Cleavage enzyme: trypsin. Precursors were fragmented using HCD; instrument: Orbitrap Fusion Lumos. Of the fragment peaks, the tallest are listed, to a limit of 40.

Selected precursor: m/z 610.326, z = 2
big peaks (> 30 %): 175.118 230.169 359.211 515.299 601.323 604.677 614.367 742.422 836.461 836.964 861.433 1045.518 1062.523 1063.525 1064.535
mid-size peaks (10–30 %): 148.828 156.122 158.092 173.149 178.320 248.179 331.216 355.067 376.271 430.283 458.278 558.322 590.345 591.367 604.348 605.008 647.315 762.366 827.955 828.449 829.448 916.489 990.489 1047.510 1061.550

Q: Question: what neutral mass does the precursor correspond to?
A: Multiplying (m/z − 1.00728) by 2 gives a neutral mass of 1218.637 Da.

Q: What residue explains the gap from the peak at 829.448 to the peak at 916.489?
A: Gap of 87.041 observed, consistent with residue mass 87.032 for serine (S).

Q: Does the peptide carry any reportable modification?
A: Yes, it has a TMT 6/10/11-plex tag on the N-terminus.

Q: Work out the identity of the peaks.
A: 175.12 -> y1 | 762.37 -> y7 | 861.43 -> y8 | 359.21 -> b1 | 458.28 -> b2 | 515.30 -> b3 | 614.37 -> b4 | 742.42 -> b5 | 829.45 -> b6 | 916.49 -> b7 | 1045.52 -> b8 | 158.09 -> y1-NH3 | 331.22 -> a1 | 430.28 -> a2 | 601.32 -> prec-H2O++ | 230.17 -> cleaved tag

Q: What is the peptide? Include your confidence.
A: [TMT6plex]-EVGVQSSER, 99%

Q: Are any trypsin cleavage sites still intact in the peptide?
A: Zero.

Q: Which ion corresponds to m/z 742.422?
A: m/z 742.422 is assigned as b5, that is, the first 5 residues (EVGVQ), charge 1+.